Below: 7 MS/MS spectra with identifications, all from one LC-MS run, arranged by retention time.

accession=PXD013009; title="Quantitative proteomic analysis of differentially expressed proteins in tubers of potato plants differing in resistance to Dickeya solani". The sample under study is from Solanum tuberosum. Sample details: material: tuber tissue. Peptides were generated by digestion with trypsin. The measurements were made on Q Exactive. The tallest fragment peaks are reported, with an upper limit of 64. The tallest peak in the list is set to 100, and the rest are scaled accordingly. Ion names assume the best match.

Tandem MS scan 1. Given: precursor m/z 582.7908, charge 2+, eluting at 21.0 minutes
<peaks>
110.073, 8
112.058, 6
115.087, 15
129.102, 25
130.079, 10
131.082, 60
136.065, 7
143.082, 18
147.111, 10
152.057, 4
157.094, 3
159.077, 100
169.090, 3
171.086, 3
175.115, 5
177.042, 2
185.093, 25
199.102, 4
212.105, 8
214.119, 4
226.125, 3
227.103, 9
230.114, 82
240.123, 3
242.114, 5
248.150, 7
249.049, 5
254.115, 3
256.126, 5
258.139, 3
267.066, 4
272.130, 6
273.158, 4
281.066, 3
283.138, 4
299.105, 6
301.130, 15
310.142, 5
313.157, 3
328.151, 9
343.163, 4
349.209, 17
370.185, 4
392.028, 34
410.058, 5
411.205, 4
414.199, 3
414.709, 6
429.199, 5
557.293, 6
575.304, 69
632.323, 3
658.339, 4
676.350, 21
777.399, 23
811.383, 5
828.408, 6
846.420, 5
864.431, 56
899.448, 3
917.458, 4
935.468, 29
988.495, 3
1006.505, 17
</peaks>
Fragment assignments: 115.087 -> int AA-CO | 129.102 -> y1-H2O | 131.082 -> a2 | 143.082 -> int AA | 147.111 -> y1 | 159.077 -> b2 | 212.105 -> b3-H2O | 214.119 -> int AAA | 227.103 -> int PE | 230.114 -> b3 | 283.138 -> b4-H2O | 310.142 -> int TPE-H2O | 328.151 -> int TPE | 349.209 -> y3 | 429.199 -> int TTPE | 557.293 -> y5-H2O | 575.304 -> y5 | 658.339 -> y6-H2O | 676.350 -> y6 | 777.399 -> y7 | 846.420 -> y8-H2O | 864.431 -> y8 | 917.458 -> y9-H2O | 935.468 -> y9 | 988.495 -> y10-H2O | 1006.505 -> y10
Best candidate: SAAASTTPETTK, very strong

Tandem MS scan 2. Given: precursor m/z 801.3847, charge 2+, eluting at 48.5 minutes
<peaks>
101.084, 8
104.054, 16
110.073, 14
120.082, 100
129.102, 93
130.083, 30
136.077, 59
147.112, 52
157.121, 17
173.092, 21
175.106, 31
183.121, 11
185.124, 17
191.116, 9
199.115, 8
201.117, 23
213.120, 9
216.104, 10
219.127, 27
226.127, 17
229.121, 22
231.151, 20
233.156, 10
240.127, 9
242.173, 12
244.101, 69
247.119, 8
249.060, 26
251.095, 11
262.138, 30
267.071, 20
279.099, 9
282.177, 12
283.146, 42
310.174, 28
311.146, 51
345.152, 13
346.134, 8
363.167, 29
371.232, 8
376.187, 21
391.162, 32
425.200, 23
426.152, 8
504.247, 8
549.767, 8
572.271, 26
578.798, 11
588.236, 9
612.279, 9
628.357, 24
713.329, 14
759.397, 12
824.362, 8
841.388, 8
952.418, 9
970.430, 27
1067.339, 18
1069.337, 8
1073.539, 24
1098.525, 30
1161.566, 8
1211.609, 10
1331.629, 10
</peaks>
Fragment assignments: 104.054 -> imm(M) | 120.082 -> imm(F) | 129.102 -> y1-H2O | 136.077 -> imm(Y) | 147.112 -> y1 | 310.174 -> y2 | 363.167 -> a4 | 371.232 -> int IKE | 391.162 -> b4 | 504.247 -> b5 | 549.767 -> y9^2 | 572.271 -> b11-H2O^2 | 612.279 -> y5 | 713.329 -> y6 | 824.362 -> y7-NH3 | 841.388 -> y7 | 952.418 -> y8-H2O | 970.430 -> y8 | 1098.525 -> y9 | 1211.609 -> y10
Best candidate: GDAFIKEQTGNMYK, very strong

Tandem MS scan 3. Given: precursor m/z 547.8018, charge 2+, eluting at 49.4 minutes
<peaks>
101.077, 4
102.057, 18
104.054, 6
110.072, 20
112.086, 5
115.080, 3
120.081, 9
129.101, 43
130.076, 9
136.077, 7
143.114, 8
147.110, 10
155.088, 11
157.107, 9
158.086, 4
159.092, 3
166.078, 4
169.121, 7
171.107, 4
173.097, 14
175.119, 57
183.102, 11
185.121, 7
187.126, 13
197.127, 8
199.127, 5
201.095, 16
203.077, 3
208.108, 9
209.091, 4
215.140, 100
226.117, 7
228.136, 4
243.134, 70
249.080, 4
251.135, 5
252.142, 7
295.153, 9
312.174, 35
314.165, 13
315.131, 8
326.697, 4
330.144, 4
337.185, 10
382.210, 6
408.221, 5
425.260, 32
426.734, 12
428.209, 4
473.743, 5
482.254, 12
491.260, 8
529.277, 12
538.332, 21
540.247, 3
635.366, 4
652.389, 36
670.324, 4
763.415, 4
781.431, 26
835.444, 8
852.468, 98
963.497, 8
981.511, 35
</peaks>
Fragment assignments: 110.072 -> imm(H) | 112.086 -> imm(R-NH3) | 157.107 -> y1-H2O | 175.119 -> y1 | 215.140 -> a2 | 228.136 -> int NL | 243.134 -> b2 | 295.153 -> y2-NH3 | 312.174 -> y2 | 315.131 -> int AEN | 326.697 -> y5^2 | 382.210 -> y6-H2O^2 | 425.260 -> y3 | 426.734 -> y7^2 | 482.254 -> y8-H2O^2 | 491.260 -> y8^2 | 635.366 -> y5-NH3 | 652.389 -> y5 | 763.415 -> y6-H2O | 781.431 -> y6 | 835.444 -> y7-NH3 | 852.468 -> y7 | 963.497 -> y8-H2O | 981.511 -> y8
Best candidate: IEAENLLHR, very strong

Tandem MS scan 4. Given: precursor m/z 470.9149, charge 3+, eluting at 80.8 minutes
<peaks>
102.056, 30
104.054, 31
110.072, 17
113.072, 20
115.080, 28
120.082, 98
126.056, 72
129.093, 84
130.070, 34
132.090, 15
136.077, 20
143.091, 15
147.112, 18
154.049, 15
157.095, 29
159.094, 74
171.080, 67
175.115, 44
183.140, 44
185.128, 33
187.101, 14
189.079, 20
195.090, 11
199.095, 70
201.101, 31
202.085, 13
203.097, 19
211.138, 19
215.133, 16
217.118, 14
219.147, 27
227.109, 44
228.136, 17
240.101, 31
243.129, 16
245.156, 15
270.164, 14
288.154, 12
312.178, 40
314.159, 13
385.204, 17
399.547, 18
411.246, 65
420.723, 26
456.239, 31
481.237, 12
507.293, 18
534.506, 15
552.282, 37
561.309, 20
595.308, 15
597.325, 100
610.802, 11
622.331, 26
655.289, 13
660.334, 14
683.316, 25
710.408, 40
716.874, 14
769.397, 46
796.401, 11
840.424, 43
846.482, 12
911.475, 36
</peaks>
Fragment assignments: 102.056 -> imm(E) | 104.054 -> imm(M) | 110.072 -> imm(H) | 159.094 -> imm(W) | 240.101 -> b2-NH3 | 312.178 -> y2 | 411.246 -> y3 | 481.237 -> b4-H2O | 552.282 -> b5-H2O | 597.325 -> y4 | 683.316 -> b6-H2O | 710.408 -> y5 | 796.401 -> b7-H2O
Best candidate: QQIEAMLWVHR, strong

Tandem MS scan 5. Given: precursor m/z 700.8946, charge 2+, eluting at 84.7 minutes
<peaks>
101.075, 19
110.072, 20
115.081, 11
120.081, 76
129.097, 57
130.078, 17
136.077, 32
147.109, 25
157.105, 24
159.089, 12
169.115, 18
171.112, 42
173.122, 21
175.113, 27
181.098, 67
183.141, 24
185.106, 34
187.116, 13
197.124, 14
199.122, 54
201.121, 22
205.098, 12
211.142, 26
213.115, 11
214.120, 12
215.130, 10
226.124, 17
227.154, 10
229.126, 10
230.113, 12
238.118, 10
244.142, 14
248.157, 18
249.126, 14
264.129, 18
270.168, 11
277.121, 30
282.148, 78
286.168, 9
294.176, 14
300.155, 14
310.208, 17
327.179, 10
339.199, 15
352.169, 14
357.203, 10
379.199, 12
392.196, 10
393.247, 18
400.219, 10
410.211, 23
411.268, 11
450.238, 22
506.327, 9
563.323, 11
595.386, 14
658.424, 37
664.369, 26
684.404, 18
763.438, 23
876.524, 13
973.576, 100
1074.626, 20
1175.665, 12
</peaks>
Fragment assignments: 248.157 -> y2 | 379.199 -> y3 | 450.238 -> y4 | 563.323 -> y5 | 664.369 -> y6 | 763.438 -> y7 | 876.524 -> y8 | 973.576 -> y9 | 1074.626 -> y10 | 1175.665 -> y11
Best candidate: GAPTTPLVTIAMTK, very strong

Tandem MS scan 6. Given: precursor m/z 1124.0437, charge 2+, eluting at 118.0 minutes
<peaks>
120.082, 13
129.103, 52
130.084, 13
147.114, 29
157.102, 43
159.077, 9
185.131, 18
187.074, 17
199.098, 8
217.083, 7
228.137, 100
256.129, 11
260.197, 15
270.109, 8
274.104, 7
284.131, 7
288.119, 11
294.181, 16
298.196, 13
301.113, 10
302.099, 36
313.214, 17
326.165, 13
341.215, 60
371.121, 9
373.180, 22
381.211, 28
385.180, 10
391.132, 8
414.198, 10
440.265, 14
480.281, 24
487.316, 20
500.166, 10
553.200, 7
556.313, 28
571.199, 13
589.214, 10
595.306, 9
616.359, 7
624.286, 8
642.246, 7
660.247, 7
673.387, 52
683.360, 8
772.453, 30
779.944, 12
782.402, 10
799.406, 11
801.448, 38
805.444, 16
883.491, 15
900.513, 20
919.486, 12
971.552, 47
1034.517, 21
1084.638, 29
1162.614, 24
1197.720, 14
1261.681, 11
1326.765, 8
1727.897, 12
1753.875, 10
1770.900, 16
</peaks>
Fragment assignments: 129.103 -> y1-H2O | 130.084 -> y1-NH3 | 147.114 -> y1 | 159.077 -> a2 | 187.074 -> b2 | 260.197 -> y2 | 270.109 -> int ASE-H2O | 274.104 -> a3 | 288.119 -> int ASE | 301.113 -> int GEN | 302.099 -> b3 | 414.198 -> int QVGE | 571.199 -> b6-H2O | 589.214 -> b6 | 616.359 -> y5 | 660.247 -> b7 | 673.387 -> y6 | 772.453 -> y7 | 883.491 -> y8-NH3 | 900.513 -> y8 | 971.552 -> y9 | 1084.638 -> y10 | 1197.720 -> y11 | 1326.765 -> y12 | 1770.900 -> y16-NH3
Best candidate: ADDASEANM[Oxidation]ELLAQVGENLLK, very strong

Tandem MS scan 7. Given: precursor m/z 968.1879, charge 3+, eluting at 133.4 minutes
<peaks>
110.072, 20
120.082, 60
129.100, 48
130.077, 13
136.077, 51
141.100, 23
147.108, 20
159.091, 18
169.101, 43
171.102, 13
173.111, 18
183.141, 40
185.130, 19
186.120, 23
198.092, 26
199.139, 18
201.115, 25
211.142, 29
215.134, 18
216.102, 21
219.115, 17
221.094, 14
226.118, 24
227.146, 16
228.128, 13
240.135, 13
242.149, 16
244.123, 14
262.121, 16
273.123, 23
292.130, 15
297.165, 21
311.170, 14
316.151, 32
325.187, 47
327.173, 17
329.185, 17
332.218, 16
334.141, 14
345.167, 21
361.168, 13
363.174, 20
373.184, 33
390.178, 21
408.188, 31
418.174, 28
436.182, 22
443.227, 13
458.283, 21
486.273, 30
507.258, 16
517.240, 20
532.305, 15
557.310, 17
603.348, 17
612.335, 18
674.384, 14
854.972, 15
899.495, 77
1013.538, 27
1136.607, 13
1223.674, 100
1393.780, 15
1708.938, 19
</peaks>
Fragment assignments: 120.082 -> imm(F) | 136.077 -> imm(Y) | 240.135 -> int APA | 273.123 -> b4 | 292.130 -> int AGY | 325.187 -> int PLN | 329.185 -> y7-NH3^2 | 373.184 -> int PAFG | 408.188 -> a5 | 418.174 -> b5-H2O | 436.182 -> b5 | 486.273 -> int PAFGL | 517.240 -> b6-H2O | 532.305 -> y5 | 603.348 -> y6 | 612.335 -> y12^2 | 674.384 -> y7 | 854.972 -> y17^2 | 899.495 -> y9 | 1013.538 -> y10 | 1223.674 -> y12 | 1393.780 -> y14 | 1708.938 -> y17
Best candidate: GSAGYVFNTILAPAFGLPLNPQAAAEGKK, strong